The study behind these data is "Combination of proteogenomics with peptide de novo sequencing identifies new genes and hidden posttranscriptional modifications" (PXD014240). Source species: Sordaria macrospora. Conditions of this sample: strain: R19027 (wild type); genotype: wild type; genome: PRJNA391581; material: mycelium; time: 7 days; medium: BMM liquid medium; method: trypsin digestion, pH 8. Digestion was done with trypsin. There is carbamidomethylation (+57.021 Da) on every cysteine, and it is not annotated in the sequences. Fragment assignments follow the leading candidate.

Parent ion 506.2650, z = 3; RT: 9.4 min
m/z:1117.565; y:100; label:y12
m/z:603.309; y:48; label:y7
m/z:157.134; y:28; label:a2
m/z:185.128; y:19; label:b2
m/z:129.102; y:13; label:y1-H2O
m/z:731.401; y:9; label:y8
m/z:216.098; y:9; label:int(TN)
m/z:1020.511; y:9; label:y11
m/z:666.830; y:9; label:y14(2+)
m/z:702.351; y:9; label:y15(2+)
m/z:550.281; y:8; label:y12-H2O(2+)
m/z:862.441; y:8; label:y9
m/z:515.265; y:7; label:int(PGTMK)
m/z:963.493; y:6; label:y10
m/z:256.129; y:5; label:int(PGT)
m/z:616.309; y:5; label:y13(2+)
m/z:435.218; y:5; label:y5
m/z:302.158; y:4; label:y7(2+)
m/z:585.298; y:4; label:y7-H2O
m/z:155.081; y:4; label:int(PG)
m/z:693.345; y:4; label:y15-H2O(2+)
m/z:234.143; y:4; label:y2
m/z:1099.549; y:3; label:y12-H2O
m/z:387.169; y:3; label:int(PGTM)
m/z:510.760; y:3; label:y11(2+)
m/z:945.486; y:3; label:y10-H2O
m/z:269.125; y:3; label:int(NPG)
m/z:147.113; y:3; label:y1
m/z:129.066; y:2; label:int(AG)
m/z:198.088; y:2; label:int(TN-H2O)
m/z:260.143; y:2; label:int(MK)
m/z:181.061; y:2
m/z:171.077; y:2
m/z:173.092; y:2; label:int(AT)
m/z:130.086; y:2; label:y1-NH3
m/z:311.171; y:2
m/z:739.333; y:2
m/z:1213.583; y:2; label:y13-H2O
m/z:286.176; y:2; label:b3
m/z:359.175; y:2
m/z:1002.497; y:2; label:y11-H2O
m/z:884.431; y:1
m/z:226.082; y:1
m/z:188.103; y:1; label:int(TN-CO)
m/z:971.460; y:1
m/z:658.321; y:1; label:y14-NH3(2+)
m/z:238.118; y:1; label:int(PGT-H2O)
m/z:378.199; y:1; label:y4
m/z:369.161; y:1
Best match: LATNPGTMKPAGGSSK
How sure: near certain
Modifications: none; Theoretical neutral mass: 1515.7715 Da; Error: +1.1 ppm; Share of listed intensity explained: 96%; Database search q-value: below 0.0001; Protein: Uncharacterized protein (SMACR_00711, A0A8S8ZSX0); Precursor neutral mass: 1515.773 Da; Peptide ends: one end was not made by the enzyme; Residues the ladder does not order: P10-A11, G13-S14